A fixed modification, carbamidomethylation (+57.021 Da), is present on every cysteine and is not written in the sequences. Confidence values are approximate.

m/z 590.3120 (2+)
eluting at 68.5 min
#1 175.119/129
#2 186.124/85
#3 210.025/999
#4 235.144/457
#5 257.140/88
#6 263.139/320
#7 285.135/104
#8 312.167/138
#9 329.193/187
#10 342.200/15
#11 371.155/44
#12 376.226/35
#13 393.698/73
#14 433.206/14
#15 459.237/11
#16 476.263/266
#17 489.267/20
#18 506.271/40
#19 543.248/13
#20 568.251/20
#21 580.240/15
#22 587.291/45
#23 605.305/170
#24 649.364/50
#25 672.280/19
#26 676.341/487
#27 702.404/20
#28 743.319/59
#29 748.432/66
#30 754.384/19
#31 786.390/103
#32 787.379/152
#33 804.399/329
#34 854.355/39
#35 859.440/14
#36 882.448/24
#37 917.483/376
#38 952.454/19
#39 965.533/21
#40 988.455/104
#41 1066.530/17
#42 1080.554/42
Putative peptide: VYLQAEFPGR
Match confidence: 99%
Modifications: none
Theoretical neutral mass: 1178.6084 Da
Precursor mass error: +0.9 ppm
Share of listed intensity explained: 63%
Precursor neutral mass: 1178.609 Da
Order not fixed by the main ion series: P8-G9
Explained peaks:
mz,ion
175.119,y1+
329.193,y3+
476.263,y4+
605.305,y5+
676.341,y6+
804.399,y7+
917.483,y8+
1080.554,y9+
263.139,b2+
376.226,b3+
312.167,y3-NH3+
587.291,y5-H2O+
786.390,y7-H2O+
787.379,y7-NH3+
393.698,y7-H2O++
235.144,a2+

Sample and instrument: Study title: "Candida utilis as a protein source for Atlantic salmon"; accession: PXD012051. Derived from Salmo salar. Conditions of this sample: material: blood plasma. Digested with trypsin. Acquired on Q Exactive.